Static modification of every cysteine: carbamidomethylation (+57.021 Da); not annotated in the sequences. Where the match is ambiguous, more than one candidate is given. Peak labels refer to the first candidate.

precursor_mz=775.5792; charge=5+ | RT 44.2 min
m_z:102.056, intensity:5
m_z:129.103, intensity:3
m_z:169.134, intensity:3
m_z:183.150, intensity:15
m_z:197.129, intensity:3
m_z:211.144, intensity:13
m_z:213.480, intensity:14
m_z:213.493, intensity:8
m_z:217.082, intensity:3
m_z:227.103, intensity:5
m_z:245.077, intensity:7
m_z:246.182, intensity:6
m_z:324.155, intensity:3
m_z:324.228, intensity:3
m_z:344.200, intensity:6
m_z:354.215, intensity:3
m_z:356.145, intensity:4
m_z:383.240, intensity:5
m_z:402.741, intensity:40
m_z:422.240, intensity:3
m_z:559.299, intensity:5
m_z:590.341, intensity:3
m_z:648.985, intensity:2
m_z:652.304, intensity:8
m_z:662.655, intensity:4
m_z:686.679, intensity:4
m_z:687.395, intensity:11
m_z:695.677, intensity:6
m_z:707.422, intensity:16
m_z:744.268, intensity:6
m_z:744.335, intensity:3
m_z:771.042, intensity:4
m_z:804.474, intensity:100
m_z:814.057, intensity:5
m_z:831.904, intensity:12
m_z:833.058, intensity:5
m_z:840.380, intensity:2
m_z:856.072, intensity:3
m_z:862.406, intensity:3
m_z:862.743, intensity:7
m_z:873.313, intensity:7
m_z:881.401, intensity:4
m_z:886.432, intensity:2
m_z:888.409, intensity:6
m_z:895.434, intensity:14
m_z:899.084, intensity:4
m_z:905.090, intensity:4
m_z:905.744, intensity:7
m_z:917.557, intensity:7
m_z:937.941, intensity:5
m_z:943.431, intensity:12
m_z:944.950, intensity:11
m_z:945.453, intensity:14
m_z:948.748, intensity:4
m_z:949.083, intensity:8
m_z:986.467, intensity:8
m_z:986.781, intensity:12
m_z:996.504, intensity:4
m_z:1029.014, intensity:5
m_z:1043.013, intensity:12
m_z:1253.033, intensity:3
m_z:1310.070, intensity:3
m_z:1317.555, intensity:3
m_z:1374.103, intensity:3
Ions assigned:
- 804.47: y_7+
- 402.74: y_7++
- 707.42: y_6+
- 183.15: a_2+
- 945.45: b_18++ isotope
- 895.43: y_16++
- 211.14: b_2+
- 943.43: b_27+++
- 831.90: b_16++
- 1043.01: b_20++
- 944.95: b_18++
- 687.40: int PPQVHK
- 245.08: int ED
- 917.56: y_8+
- 246.18: y_2+
- 695.68: b_20+++
- 102.06: immonium E
- 227.10: int PE
- 383.24: y_3+
- 833.06: b_24+++
- 559.30: int PPQVH
- 814.06: b_23+++
- 662.66: b_19+++
- 771.04: b_22+++
- 905.09: b_26+++
- 356.15: int PEE
- 324.23: b_3+
- 169.13: int PV-CO
- 217.08: int SE
- 422.24: int PPQV
- 590.34: int PQVHK
- 354.22: y_6++
- 324.16: int PEP
- 197.13: int PV
- 886.43: y_16-H2O++
Best candidate: LPLGGWAEDGQSASRHPEPVPEEGSEDELPPQVHKV
Certainty: fairly high
Modifications: none | Calculated monoisotopic mass: 3872.8606 Da | Explained intensity: 70% | Cleavages seen: 16 of 35 | Organism: Homo sapiens | Neutral mass: 3872.860 Da | Order not shown by the fragments: L1-P2, G4-H16, P17-E18, P21-E22, S25-E26, P31-V33, K35-V36

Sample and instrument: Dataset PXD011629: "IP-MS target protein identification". Experimental condition: material: SDS-PAGE gel band of immunoprecipitate; treatment: immunoprecipitation with monoclonal antibody; extract: antibody pull-down, in-gel digest. The proteins underwent trypsin digestion. Peptides were fragmented with HCD.